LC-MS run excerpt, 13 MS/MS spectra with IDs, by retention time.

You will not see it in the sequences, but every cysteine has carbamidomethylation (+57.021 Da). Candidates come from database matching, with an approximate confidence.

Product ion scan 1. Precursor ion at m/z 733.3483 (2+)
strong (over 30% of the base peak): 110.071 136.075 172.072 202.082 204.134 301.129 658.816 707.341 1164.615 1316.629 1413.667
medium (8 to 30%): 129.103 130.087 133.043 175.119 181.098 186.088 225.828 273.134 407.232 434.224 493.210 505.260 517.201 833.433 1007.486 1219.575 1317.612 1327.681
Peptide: SNNGLM[+15.9949]NTLATEGK (confidence 90%)
Protein's organism: Solanum lycopersicum; Measured neutral mass: 1464.682 Da
Annotation: y1-H2O at 129.10 | y1-NH3 at 130.09 | b2 at 202.08 | y2 at 204.13 | y4 at 434.22 | y5 at 505.26 | y8 at 833.43

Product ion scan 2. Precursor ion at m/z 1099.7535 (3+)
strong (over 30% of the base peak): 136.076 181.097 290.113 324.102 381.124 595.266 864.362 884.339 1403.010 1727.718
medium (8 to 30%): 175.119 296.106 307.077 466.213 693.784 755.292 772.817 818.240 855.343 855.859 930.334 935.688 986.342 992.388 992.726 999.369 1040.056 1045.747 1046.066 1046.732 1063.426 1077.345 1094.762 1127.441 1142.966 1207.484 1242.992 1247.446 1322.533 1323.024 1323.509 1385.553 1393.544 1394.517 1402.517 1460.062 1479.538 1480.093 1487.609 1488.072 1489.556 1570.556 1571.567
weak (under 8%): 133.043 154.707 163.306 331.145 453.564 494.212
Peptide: YCGICCAECHCVPSGTSGNKDECPCYR (confidence 90%)
Protein's organism: Solanum lycopersicum; Measured neutral mass: 3296.239 Da
Annotation: immonium C(cam) at 133.04 | immonium Y at 136.08 | y1 at 175.12 | a2 at 296.11 | b2 at 324.10 | internal CGI at 331.15 | b3 at 381.12 | a4 at 466.21 | b4 at 494.21 | y4 at 595.27 | y5 at 755.29 | y15-H2O²⁺ at 855.34 | y15-NH3²⁺ at 855.86 | y15²⁺ at 864.36 | y6 at 884.34 | y7 at 999.37 | y8 at 1127.44 | y22²⁺ at 1322.53 | y22²⁺+i at 1323.02 | y11 at 1385.55 | y23-H2O²⁺ at 1393.54 | y23²⁺ at 1402.52 | y23²⁺+i at 1403.01 | b12 at 1570.56 | b12+i at 1571.57 | y15 at 1727.72

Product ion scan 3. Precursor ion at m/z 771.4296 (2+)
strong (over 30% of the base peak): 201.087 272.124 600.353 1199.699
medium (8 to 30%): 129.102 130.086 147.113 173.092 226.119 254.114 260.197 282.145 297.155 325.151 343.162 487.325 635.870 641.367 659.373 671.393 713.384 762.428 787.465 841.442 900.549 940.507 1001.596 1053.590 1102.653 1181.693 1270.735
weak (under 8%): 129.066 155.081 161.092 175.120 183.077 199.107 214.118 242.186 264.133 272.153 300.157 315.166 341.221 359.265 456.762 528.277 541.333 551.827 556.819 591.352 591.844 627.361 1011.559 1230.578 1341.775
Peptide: EAAAPTTLKGDQVLK (confidence 99%)
Protein's organism: Solanum lycopersicum; Measured neutral mass: 1540.845 Da
Annotation: y1-H2O at 129.10 | y1-NH3 at 130.09 | y1 at 147.11 | a2 at 173.09 | b2-H2O at 183.08 | internal PT at 199.11 | b2 at 201.09 | internal AAA at 214.12 | y2-H2O at 242.19 | b3-H2O at 254.11 | y2 at 260.20 | b3 at 272.12 | internal PTT-H2O at 282.15 | internal PTT at 300.16 | a4 at 315.17 | b4-H2O at 325.15 | internal QVL at 341.22 | b4 at 343.16 | y3 at 359.27 | y4 at 487.33 | b11²⁺ at 528.28 | internal PTTLK at 541.33 | y10²⁺ at 551.83 | y11-H2O²⁺ at 591.35 | y11-NH3²⁺ at 591.84 | y11²⁺ at 600.35 | y12-NH3²⁺ at 627.36 | y12²⁺ at 635.87 | y6-H2O at 641.37 | y6 at 659.37 | y13²⁺ at 671.39 | parent-H2O²⁺ at 762.43 | y7 at 787.47 | y8 at 900.55 | b10 at 940.51 | y9 at 1001.60 | y10 at 1102.65 | y11-H2O at 1181.69 | y11 at 1199.70 | y12 at 1270.74 | y13 at 1341.78

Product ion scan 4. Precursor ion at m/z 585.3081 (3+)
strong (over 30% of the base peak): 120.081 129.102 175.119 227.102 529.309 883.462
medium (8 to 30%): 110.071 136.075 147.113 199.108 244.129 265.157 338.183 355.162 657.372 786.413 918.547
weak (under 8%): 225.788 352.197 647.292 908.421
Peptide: ENDKISALPEQPSAVR (confidence 90%)
Protein's organism: Solanum lycopersicum; Measured neutral mass: 1752.902 Da
Annotation: y1 at 175.12 | internal PE-CO at 199.11 | internal PE at 227.10 | internal DK at 244.13 | y5²⁺ at 265.16 | internal PEQ at 355.16 | y5 at 529.31 | y6 at 657.37 | y7 at 786.41 | y8 at 883.46

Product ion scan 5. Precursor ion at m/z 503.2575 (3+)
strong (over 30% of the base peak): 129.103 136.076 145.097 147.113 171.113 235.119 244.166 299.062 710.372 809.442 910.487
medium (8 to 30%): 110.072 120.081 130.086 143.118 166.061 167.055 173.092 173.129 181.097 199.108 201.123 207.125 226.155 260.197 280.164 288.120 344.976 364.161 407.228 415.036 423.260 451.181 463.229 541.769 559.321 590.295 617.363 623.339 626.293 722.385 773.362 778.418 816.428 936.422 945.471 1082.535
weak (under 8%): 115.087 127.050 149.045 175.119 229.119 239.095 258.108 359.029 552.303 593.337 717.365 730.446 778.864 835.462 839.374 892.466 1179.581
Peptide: TAGVPHEVYFYPK (confidence 99%)
Protein's organism: Solanum lycopersicum; Measured neutral mass: 1506.751 Da
Annotation: immonium H at 110.07 | immonium F at 120.08 | y1-H2O at 129.10 | y1-NH3 at 130.09 | immonium Y at 136.08 | a2 at 145.10 | y1 at 147.11 | b2 at 173.09 | y2-H2O at 226.16 | y2 at 244.17 | internal PHE at 364.16 | y3 at 407.23 | internal VPHE at 463.23 | y8²⁺ at 541.77 | y9²⁺ at 590.30 | internal PHEVY at 626.29 | y5 at 717.37 | internal PHEVYF at 773.36 | y6 at 816.43 | y7 at 945.47 | y8 at 1082.54 | y9 at 1179.58

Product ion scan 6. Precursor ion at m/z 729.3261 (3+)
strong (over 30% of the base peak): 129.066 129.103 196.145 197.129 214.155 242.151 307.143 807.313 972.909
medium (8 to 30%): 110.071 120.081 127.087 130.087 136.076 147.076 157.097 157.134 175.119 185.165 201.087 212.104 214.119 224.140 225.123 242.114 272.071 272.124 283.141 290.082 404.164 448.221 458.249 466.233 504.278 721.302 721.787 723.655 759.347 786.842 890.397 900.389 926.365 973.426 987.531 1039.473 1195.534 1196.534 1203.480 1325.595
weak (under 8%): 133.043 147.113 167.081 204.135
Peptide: QLGPSMIQQMQHPCNECK (confidence 90%)
Measured neutral mass: 2184.956 Da
Annotation: immonium H at 110.07 | y1-H2O at 129.10 | y1-NH3 at 130.09 | immonium C(cam) at 133.04 | y1 at 147.11 | a2 at 214.16 | b2-H2O at 224.14 | b2-NH3 at 225.12 | internal GPS at 242.11 | b2 at 242.15 | internal EC-H2O at 272.07 | internal EC at 290.08 | y2 at 307.14 | y6²⁺ at 404.16 | b5-NH3 at 466.23 | y11-H2O²⁺ at 721.30 | y11-NH3²⁺ at 721.79 | parent-NH3³⁺ at 723.66 | y12²⁺ at 786.84 | y6 at 807.31 | y7-H2O at 926.37 | y16²⁺ at 972.91 | y9 at 1203.48

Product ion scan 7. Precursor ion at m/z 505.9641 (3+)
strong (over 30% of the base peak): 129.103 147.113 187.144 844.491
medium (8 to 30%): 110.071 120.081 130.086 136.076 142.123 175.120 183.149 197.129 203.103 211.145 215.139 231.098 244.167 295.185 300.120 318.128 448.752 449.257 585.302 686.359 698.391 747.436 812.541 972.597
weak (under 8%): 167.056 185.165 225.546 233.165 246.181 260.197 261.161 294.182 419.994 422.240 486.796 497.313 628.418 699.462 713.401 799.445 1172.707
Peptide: ITESIKPPNLYIK (confidence 99%)
Measured neutral mass: 1514.870 Da
Annotation: y1-H2O at 129.10 | y1-NH3 at 130.09 | immonium Y at 136.08 | y1 at 147.11 | a2 at 187.14 | b2-H2O at 197.13 | internal TE-CO at 203.10 | b2 at 215.14 | internal TE at 231.10 | y2 at 260.20 | internal TES-H2O at 300.12 | internal TES at 318.13 | internal PPNL at 422.24 | y8²⁺ at 486.80 | internal PPNLY at 585.30 | internal PPNLYI at 698.39 | y6 at 747.44 | y7 at 844.49 | y8 at 972.60 | y10 at 1172.71

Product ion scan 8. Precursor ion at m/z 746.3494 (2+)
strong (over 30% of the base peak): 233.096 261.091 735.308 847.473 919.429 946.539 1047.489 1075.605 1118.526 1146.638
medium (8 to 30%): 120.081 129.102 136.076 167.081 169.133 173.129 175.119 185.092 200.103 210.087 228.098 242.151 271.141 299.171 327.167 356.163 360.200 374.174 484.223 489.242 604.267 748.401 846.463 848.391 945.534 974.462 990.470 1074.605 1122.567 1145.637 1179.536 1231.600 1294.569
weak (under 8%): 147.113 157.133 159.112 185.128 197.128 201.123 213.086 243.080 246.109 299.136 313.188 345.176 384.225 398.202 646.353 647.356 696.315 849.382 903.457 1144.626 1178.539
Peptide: EMLAGAALMDEANR (confidence 99%)
Measured neutral mass: 1490.684 Da
Annotation: internal LA-CO at 157.13 | y1 at 175.12 | internal LA at 185.13 | internal AGA at 200.10 | a2 at 233.10 | internal LAG at 242.15 | b2-H2O at 243.08 | b2 at 261.09 | internal AGAA at 271.14 | internal LAGA at 313.19 | b3-H2O at 356.16 | y3 at 360.20 | b3 at 374.17 | b5-H2O at 484.22 | y4 at 489.24 | y5 at 604.27 | y6 at 735.31 | y7 at 848.39 | y8 at 919.43 | y9 at 990.47 | y10 at 1047.49 | y11 at 1118.53 | y12 at 1231.60
Likely interfering peptide: ASSVAQVVTTLQER [z=2] - b3 at 246.11 | b4 at 345.18 | y5 at 646.35 | y7 at 846.46 | y8 at 945.53 | y10 at 1144.63

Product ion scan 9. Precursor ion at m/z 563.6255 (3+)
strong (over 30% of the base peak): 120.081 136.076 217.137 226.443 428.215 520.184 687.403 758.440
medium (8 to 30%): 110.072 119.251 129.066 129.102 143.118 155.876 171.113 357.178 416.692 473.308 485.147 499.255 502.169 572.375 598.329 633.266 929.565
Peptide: QCSSGLQAVADVAAAIK (confidence 90%)
Measured neutral mass: 1687.855 Da
Annotation: y1-H2O at 129.10 | internal AVAD at 357.18 | y5 at 473.31 | b5-H2O at 502.17 | b5 at 520.18 | y6 at 572.38 | b6 at 633.27 | y7 at 687.40 | y8 at 758.44

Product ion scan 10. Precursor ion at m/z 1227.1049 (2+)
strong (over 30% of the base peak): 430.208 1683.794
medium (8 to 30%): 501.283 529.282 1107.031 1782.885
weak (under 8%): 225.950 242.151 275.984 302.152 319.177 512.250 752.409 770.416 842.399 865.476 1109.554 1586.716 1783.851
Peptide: IQPFGQVPAYQDEDITLFESR (confidence 90%)
Protein's organism: Solanum lycopersicum; Measured neutral mass: 2452.195 Da
Annotation: b2 at 242.15 | internal PFG at 302.15 | internal QPFG at 430.21 | internal PFGQV at 529.28 | y6 at 752.41 | b7 at 770.42 | y14²⁺ at 842.40 | y7 at 865.48 | y9 at 1109.55 | y13 at 1586.72 | y14 at 1683.79 | y15 at 1782.89

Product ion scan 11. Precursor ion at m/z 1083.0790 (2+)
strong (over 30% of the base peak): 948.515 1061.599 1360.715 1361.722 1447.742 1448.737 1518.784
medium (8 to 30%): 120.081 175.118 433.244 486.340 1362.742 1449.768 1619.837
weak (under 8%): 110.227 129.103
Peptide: LLTAFTASPSDIPYSDVVLR (confidence 90%)
Protein's organism: Solanum lycopersicum; Measured neutral mass: 2164.143 Da
Annotation: immonium F at 120.08 | y1 at 175.12 | internal LTAF at 433.24 | y4 at 486.34 | y8 at 948.52 | y9 at 1061.60 | y12 at 1360.72 | y12+i at 1361.72 | y13 at 1447.74 | y13+i at 1448.74 | y14 at 1518.78 | y15 at 1619.84

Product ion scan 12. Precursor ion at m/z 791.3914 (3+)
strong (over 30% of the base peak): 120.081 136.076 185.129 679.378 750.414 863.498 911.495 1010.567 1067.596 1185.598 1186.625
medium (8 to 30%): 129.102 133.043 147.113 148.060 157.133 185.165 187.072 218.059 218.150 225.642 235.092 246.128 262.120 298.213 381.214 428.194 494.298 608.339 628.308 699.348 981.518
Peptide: CLTALSALEGECGFLAANLYAK (confidence 90%)
Protein's organism: Solanum lycopersicum; Measured neutral mass: 2371.152 Da
Annotation: immonium F at 120.08 | y1-H2O at 129.10 | a1 at 133.04 | immonium Y at 136.08 | y1 at 147.11 | internal AL-CO at 157.13 | internal AL at 185.13 | internal EG at 187.07 | internal CG at 218.06 | y2 at 218.15 | a2 at 246.13 | y3 at 381.21 | b4-H2O at 428.19 | y4 at 494.30 | y5 at 608.34 | b6-H2O at 628.31 | y6 at 679.38 | b7-H2O at 699.35 | y7 at 750.41 | y8 at 863.50 | y9 at 1010.57 | y10 at 1067.60

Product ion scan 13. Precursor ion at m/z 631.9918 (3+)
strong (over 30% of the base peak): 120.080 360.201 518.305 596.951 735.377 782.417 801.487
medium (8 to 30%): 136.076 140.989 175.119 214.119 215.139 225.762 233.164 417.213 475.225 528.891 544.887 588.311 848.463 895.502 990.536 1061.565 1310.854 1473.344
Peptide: DSLTPTFAAAALFIDNAR (confidence 90%)
Protein's organism: Solanum lycopersicum; Measured neutral mass: 1892.954 Da
Annotation: immonium F at 120.08 | y1 at 175.12 | internal AAA at 214.12 | y3 at 360.20 | internal PTFA at 417.21 | y4 at 475.23 | y5 at 588.31 | y6 at 735.38 | y7 at 848.46 | y9 at 990.54 | y10 at 1061.57

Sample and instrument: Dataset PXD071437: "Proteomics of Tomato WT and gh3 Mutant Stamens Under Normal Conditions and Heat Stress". The biological source of the sample is Solanum lycopersicum. Sample conditions: strain: Micro-Tom; material: stamens from 10 mm floral buds. The peptides result from digestion with trypsin. Data were collected on Q Exactive.